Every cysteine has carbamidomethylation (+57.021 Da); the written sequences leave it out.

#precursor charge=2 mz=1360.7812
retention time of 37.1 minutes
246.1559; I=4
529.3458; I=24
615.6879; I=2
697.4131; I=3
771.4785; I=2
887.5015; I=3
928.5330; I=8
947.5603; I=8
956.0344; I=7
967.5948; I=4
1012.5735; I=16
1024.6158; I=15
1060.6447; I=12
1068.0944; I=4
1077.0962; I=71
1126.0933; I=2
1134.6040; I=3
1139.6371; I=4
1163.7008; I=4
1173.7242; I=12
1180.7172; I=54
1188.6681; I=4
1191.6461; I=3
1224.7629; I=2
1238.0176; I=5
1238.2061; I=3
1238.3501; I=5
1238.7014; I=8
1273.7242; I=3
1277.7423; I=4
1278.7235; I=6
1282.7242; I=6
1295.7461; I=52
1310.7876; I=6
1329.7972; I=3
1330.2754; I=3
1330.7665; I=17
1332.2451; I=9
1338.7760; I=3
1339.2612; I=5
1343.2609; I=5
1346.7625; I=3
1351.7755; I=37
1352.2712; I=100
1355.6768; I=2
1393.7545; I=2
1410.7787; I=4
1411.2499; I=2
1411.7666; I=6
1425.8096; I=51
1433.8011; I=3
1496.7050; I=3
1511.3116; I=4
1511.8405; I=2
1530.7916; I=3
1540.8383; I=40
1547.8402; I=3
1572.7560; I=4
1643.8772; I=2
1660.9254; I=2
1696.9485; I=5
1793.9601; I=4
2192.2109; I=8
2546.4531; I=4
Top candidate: LIILDEIHLLHDDRGPVLEALVAR (confidence 0.99)
Calculated mass: 2719.5385 Da; Precursor mass error: +3.4 ppm; Explained intensity: 84%; From protein: U5 small nuclear ribonucleoprotein 200 kDa helicase (SNRNP200, O75643); Species: Homo sapiens; Stretches of unproven order: P16-V17, L18-E19, A20-L21
Peak assignments:
m/z 246.1559: y(2)
m/z 529.3458: y(5)
m/z 771.4785: y(7)
m/z 967.5948: y(9)
m/z 1024.6158: y(10)
m/z 1180.7172: y(11)
m/z 1295.7461: y(12)
m/z 1410.7787: y(13)
m/z 1547.8402: y(14)
m/z 1660.9254: y(15)
m/z 887.5015: y(16) 2+
m/z 956.0344: y(17) 2+
m/z 1012.5735: y(18) 2+
m/z 1077.0962: y(19) 2+
m/z 1134.6040: y(20) 2+
m/z 697.4131: b(6)
m/z 947.5603: b(8)
m/z 1060.6447: b(9)
m/z 1173.7242: b(10)
m/z 1310.7876: b(11)
m/z 1425.8096: b(12)
m/z 1540.8383: b(13)
m/z 1696.9485: b(14)
m/z 2192.2109: b(19)
m/z 1188.6681: b(21) 2+
m/z 1238.2061: b(22) 2+
m/z 2546.4531: b(23)
m/z 1273.7242: b(23) 2+
m/z 1163.7008: y(11)-NH3
m/z 1277.7423: y(12)-H2O
m/z 1278.7235: y(12)-NH3
m/z 1393.7545: y(13)-NH3
m/z 1530.7916: y(14)-NH3
m/z 1643.8772: y(15)-NH3
m/z 1068.0944: y(19)-H2O 2+
m/z 1126.0933: y(20)-NH3 2+
m/z 1238.7014: y(22)-H2O 2+
m/z 1351.7755: p-H2O 2+
m/z 1352.2712: p-NH3 2+

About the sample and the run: The material is from Homo sapiens. Sample conditions: strain: HEK293T; material: cells; treatment: control immunoprecipitation. Cleaved with trypsin. Fragmented using HCD.